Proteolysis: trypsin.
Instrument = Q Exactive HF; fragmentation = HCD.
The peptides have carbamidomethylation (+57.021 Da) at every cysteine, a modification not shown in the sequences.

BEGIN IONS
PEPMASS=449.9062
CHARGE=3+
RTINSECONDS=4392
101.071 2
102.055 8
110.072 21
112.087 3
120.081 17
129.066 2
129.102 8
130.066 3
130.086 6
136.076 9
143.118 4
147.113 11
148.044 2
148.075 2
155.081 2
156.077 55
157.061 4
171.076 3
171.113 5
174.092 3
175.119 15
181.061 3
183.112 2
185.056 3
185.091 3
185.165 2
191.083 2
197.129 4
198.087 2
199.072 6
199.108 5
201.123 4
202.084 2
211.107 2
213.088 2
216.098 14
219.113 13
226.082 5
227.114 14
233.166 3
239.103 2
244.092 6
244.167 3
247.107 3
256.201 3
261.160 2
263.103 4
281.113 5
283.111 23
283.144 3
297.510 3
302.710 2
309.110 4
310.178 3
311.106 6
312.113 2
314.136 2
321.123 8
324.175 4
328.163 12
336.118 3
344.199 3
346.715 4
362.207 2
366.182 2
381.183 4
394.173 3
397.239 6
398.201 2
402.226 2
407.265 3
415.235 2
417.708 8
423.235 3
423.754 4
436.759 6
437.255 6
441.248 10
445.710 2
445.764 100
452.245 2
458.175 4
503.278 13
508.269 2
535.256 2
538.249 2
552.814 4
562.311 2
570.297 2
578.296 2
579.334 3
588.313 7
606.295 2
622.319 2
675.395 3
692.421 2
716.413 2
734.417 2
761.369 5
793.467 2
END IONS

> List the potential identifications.
NEVDPTLTFRR - 0.99

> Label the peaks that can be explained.
y1 at 175.119, y4 at 579.334, y5 at 692.421, y5^2 at 346.715, y6 at 793.467, y6^2 at 397.239, y7^2 at 445.764, y8^2 at 503.278, y9^2 at 552.814, b2 at 244.092, y4-17 at 562.311, y5-17 at 675.395, y7-18^2 at 436.759, y7-17^2 at 437.255, b2-18 at 226.082, b10-18^2 at 578.296, a2 at 216.098, int DPT at 314.136, int LTF-18 at 344.199, int LTF at 362.207, int PTLTFR at 716.413, imm. E at 102.055, imm. R-17 at 112.087, imm. F at 120.081